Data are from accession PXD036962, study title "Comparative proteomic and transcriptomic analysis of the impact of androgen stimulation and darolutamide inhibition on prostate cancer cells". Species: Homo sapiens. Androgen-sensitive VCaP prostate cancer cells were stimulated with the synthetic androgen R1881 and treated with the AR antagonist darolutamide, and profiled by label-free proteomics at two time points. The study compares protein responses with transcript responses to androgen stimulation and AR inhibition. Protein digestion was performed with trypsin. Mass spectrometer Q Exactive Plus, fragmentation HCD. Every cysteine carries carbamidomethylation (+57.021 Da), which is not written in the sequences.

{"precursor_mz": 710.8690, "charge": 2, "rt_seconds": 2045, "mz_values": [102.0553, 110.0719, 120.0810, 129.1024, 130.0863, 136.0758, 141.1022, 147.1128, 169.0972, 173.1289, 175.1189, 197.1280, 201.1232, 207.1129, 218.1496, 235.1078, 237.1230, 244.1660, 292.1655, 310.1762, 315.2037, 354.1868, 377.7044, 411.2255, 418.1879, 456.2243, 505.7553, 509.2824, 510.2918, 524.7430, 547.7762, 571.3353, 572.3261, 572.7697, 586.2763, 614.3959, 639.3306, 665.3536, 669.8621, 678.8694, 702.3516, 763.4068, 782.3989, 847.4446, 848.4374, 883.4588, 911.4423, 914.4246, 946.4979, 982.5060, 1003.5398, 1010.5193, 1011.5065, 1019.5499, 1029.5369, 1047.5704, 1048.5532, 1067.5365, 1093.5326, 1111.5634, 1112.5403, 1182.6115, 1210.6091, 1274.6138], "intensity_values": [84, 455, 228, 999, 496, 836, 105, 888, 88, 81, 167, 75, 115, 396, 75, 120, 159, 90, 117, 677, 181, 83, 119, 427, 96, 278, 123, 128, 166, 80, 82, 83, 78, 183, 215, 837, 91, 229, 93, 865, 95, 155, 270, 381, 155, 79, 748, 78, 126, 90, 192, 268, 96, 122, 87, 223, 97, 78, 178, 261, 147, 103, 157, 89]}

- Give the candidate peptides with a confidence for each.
  M[Oxidation]NRPAPVEVTYK
ID confidence: 99%

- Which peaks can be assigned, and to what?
  E immonium 102.0553; y1-H2O 129.1024; y1-NH3 130.0863; Y immonium 136.0758; PA-CO internal 141.1022; y1 147.1128; PA internal 169.0972; VT-CO internal 173.1289; PV internal 197.1280; VT internal 201.1232; y2-H2O 292.1655; y2 310.1762; b3-CH4SO 354.1868; y3 411.2255; b3 418.1879; b8++ 456.2243; b9++ 505.7553; y4 510.2918; b10-NH3++ 547.7762; b5 586.2763; y5 639.3306; precursor-CH4SO++ 678.8694; precursor-NH3++ 702.3516; b7 782.3989; b8-CH4SO 847.4446; b8 911.4423; y9 1003.5398; b9 1010.5193; b10-H2O 1093.5326; b10 1111.5634; b11 1274.6138

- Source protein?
  Protein tyrosine phosphatase type IVA 1 (PTP4A1, Q93096), residues 4 to 15.

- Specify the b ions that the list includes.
  b3, b5, b7, b8, b9, b10 and b11.